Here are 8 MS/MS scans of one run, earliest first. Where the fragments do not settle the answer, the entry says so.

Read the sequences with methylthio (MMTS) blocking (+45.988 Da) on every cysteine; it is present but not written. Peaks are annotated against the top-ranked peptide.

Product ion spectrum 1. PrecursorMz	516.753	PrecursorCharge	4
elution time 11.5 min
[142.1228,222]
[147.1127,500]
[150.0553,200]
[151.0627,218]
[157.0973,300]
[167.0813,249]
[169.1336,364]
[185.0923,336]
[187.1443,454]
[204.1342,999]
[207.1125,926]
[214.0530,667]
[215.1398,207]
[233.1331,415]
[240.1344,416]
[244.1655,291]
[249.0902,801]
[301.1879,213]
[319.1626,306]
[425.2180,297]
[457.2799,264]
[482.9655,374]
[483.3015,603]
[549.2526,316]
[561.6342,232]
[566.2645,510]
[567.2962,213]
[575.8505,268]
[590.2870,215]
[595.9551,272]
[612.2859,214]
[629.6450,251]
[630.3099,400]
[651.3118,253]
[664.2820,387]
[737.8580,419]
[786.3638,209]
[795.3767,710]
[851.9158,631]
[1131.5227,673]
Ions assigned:
147.1127,y1 +K
204.1342,y2 +G
319.1626,y3 +N(deam)
549.2526,y5 +ET
664.2820,y6 +D
1131.5227,y10
566.2645,y10 2+
630.3099,y11 2+ +K
737.8580,y13 2+ +SQ
795.3767,y14 2+ +D
851.9158,y15 2+ +I
215.1398,b2 +IT
590.2870,b5 +M(ox)ID
786.3638,y14-H2O 2+
187.1443,a2
249.0902,internal TM(ox)
Top hit: ITM(ox)IDSQKPNQKDETN(deam)GK, high, 99%
PTMs: oxidation on M3 and deamidation on N16
Precursor neutral mass: 2062.983 Da
Residues the ladder does not order: I1-T2, S6-Q7, P9-K12, E14-T15

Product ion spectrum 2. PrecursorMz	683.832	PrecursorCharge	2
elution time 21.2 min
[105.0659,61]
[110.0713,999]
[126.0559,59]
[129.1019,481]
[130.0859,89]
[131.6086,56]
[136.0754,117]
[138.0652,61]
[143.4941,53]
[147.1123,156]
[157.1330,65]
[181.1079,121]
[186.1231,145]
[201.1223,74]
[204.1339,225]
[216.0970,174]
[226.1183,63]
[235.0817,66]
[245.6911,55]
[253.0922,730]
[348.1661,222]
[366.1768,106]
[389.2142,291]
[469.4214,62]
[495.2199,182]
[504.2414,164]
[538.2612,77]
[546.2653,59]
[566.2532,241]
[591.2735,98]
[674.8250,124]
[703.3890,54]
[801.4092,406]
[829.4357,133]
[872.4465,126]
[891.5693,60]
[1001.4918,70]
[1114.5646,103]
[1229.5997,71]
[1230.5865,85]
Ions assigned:
147.1123,y1 +K
204.1339,y2 +G
389.2142,y4 +GQ
504.2414,y5 +N(deam)
591.2735,y6 +S
801.4092,y8 +PL
872.4465,y9 +A
1001.4918,y10 +E
1114.5646,y11 +L
1229.5997,y12 +D
253.0922,b2 +HD
366.1768,b3 +L
495.2199,b4 +E
566.2532,b5 +A
129.1019,y1-H2O
130.0859,y1-NH3
186.1231,y2-H2O
235.0817,b2-H2O
348.1661,b3-H2O
538.2612,a5
674.8250,prec-H2O 2+
201.1223,internal LS
110.0713,immonium H
Top hit: HDLEAPLSN(deam)GQGK, high, 99%
PTMs: deamidation on N9
Precursor neutral mass: 1365.649 Da
Residues the ladder does not order: P6-L7, G10-Q11

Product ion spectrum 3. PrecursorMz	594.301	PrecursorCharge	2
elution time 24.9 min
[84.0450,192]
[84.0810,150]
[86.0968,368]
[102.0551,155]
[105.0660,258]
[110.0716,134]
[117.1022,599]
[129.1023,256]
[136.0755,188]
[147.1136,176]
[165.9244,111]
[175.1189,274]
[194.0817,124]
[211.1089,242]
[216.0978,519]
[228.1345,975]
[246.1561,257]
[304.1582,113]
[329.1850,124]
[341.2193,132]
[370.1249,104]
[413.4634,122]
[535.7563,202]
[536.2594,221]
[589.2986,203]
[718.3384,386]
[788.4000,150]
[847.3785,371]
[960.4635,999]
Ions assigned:
175.1189,y1 +R
246.1561,y2 +A
589.2986,y5 +E(me)AE
718.3384,y6 +E
847.3785,y7 +E
960.4635,y8 +L
228.1345,b2 +VQ
341.2193,b3 +L
535.7563,y9-H2O 2+
211.1089,b2-NH3
84.0450,immonium E-H2O
86.0968,immonium L/I
102.0551,immonium E
536.2594,y9-H2O 2+ 13C
Top hit: VQLEEE(me)AEAR, low, 45% / VQLEEEAE(me)AR, low, 45%
The site of the modification is ambiguous.
Precursor neutral mass: 1186.587 Da

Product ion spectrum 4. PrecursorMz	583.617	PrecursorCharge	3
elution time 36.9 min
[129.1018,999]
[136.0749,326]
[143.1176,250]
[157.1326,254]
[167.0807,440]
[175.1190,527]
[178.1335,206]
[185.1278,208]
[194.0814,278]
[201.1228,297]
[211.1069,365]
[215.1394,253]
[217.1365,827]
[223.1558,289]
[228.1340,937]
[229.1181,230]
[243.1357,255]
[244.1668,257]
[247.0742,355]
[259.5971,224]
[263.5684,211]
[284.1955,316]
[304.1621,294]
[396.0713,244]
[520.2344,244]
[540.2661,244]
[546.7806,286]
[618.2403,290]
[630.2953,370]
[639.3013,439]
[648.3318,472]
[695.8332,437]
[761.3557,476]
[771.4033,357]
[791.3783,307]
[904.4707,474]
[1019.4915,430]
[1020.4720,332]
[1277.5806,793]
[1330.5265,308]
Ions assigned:
175.1190,y1 +R
304.1621,y2 +E
520.2344,y4 +SE
648.3318,y5 +K
791.3783,y6 +E(me)
904.4707,y7 +L
1019.4915,y8 +D
1277.5806,y10 +EE
639.3013,y10 2+
695.8332,y11 2+ +I
761.3557,y12 2+ +M
228.1340,b2 +VQ
630.2953,y10-H2O 2+
211.1069,b2-NH3
201.1228,internal DL-CO
229.1181,internal DL
Top hit: VQMIEEDLE(me)KSEER, fairly high, 90%
PTMs: methylation on E9
Precursor neutral mass: 1747.829 Da
Residues the ladder does not order: V1-Q2, S11-E12

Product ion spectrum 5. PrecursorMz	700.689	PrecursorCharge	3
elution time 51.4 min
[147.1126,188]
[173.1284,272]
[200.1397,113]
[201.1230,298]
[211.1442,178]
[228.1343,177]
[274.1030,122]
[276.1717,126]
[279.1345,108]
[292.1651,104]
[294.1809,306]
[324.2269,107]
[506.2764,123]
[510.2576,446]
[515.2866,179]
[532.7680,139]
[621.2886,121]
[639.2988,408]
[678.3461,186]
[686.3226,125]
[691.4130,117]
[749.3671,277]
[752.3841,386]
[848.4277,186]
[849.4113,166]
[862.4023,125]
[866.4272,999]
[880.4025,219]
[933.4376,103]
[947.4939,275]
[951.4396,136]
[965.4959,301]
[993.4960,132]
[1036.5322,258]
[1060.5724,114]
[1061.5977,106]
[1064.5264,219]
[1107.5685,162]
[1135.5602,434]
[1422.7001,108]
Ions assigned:
147.1126,y1 +K
294.1809,y2 +F
510.2576,y4 +SE
639.2988,y5 +E
752.3841,y6 +L
866.4272,y7 +N
965.4959,y8 +V
1036.5322,y9 +A
1107.5685,y10 +A
1422.7001,y13 +N(deam)SL
201.1230,b2 +LS
678.3461,b6
880.4025,b8 +N(deam)S
993.4960,b9 +L
1064.5264,b10 +A
532.7680,b10 2+
1135.5602,b11 +A
276.1717,y2-H2O
621.2886,y5-H2O
947.4939,y8-H2O
862.4023,b8-H2O
173.1284,a2
200.1397,internal NL-CO
228.1343,internal NL
274.1030,internal SGE
292.1651,internal YK
Top hit: LSGEYKN(deam)SLAAVNLESEFK, fairly high, 95%
PTMs: deamidation on N7
Precursor neutral mass: 2099.045 Da
Residues the ladder does not order: L1-S2, G3-K6, N7-S8, S16-E17

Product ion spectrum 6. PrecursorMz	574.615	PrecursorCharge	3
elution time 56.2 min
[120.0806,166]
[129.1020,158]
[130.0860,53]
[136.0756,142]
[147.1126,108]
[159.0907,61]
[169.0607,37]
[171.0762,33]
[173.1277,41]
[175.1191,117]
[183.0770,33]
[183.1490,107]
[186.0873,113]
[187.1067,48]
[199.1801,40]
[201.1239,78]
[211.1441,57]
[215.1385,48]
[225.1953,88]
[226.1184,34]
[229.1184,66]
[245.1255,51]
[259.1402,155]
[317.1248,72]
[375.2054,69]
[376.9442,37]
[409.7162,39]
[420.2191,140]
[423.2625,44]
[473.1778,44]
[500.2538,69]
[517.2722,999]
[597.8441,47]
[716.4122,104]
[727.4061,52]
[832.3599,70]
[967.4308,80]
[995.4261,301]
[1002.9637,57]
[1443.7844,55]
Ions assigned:
175.1191,y1 +R
420.2191,y4 +SAS
517.2722,y5 +P
259.1402,y5 2+
727.4061,y7 +PL
229.1184,b2 +ID
832.3599,b7
995.4261,b8 +Y
245.1255,y2-NH3
201.1239,a2
967.4308,a8
183.1490,internal PL-CO
211.1441,internal PL
473.1778,internal HN(deam)GY
120.0806,immonium F
136.0756,immonium Y
Top hit: IDFFHN(deam)GYPLPSASR, medium, 70%
Precursor neutral mass: 1720.823 Da

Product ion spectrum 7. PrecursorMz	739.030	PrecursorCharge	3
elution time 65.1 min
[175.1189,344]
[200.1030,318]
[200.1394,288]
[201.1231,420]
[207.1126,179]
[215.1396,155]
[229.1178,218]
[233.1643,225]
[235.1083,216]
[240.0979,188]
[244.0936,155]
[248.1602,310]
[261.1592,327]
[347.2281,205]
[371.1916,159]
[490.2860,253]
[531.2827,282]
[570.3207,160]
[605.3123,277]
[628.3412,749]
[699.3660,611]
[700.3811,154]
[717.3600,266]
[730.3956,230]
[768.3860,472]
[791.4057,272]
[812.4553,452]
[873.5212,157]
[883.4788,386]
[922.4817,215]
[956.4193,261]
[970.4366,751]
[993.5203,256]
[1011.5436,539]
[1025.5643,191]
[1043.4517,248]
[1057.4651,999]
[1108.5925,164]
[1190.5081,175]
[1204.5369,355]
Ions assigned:
248.1602,y2 +TK
347.2281,y3 +V
490.2860,y4 +E(me)
605.3123,y5 +D
970.4366,y8 +SDY
1057.4651,y9 +S
1204.5369,y10 +F
200.1394,b2 +AK
570.3207,b5 +LEQ
699.3660,b6 +E
812.4553,b7 +L
883.4788,b8 +A
1011.5436,b9 +Q
200.1030,internal AQ
201.1231,internal VT
207.1126,internal FS-CO
235.1083,internal FS
371.1916,internal LEQ
Top hit: AKLEQELAQFSSDYDE(me)VTK, fairly high, 85%
PTMs: methylation on E16
Precursor neutral mass: 2214.068 Da
Residues the ladder does not order: A1-K2, L3-Q5, S12-Y14, T18-K19

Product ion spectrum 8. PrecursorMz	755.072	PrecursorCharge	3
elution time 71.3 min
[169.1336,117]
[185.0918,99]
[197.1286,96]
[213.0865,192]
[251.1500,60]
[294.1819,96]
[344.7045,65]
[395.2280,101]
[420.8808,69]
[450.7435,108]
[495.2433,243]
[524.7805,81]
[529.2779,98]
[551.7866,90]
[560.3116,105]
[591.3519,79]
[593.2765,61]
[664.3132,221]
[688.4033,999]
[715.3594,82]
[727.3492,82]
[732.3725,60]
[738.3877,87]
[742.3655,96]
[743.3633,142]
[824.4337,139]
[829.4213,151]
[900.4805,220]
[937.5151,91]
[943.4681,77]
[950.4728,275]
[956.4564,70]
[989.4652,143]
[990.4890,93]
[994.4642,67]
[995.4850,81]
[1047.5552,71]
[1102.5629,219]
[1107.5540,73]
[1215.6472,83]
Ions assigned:
294.1819,y2 +FK
395.2280,y3 +T
591.3519,y5 +PV
688.4033,y6 +P
344.7045,y6 2+
900.4805,y8 +PD
450.7435,y8 2+
1047.5552,y9 +F
593.2765,b6
664.3132,b7 +A
495.2433,b10 2+ +PLD
1102.5629,b11 +L
551.7866,b11 2+
1215.6472,b12 +L
743.3633,b8-H2O
169.1336,internal PV-CO
185.0918,internal PD-CO
197.1286,internal PV
213.0865,internal PD
Top hit: AGVNNHAPLDLLFPDPPVTFK at M+1, high, 99%
PTMs: none
Precursor neutral mass: 2262.194 Da (M+1 peak)
Residues the ladder does not order: A1-H6, P8-D10, P14-D15, P17-V18, F20-K21

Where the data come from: The specimen is from Diaphorina citri. The proteins were cleaved with trypsin. The instrument used was Q Exactive.